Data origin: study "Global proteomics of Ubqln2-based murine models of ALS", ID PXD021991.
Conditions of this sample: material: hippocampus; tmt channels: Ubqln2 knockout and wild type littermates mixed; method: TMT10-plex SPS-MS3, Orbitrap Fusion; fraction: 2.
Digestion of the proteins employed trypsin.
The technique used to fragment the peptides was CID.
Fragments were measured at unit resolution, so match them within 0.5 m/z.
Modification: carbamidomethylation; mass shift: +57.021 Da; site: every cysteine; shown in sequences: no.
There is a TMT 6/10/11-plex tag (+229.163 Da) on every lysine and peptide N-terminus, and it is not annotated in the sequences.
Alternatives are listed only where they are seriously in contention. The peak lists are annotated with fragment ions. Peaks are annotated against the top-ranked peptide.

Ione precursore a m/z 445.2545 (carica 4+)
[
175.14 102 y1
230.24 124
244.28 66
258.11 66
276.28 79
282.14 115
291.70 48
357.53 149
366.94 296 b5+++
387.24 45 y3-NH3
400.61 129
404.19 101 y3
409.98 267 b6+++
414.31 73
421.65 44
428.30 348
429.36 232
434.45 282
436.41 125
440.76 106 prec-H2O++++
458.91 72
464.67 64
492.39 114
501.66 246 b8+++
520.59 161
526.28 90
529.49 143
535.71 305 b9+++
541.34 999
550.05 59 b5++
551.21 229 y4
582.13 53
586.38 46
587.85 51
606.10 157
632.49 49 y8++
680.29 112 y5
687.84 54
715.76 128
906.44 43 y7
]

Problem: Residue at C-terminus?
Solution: R, arginine.

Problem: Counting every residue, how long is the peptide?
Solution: It has 10 residues.

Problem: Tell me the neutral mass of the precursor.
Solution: A neutral mass of 1776.989 Da follows from (m/z − 1.00728) × 4.

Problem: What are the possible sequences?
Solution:
1. REKPEEFQTR - 0.99

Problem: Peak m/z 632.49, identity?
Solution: The peak at m/z 632.49 belongs to y8++, i.e. the last 8 residues (KPEEFQTR), charge 2+.

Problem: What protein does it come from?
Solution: Catenin alpha-2 (CTNNA2, P26232, Homo sapiens), residues 919 to 928; number of other genes with the same peptide: 1.

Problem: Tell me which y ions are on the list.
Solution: y1, y3, y4, y5, y7 and y8.

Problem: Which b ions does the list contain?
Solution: b5, b6, b8 and b9.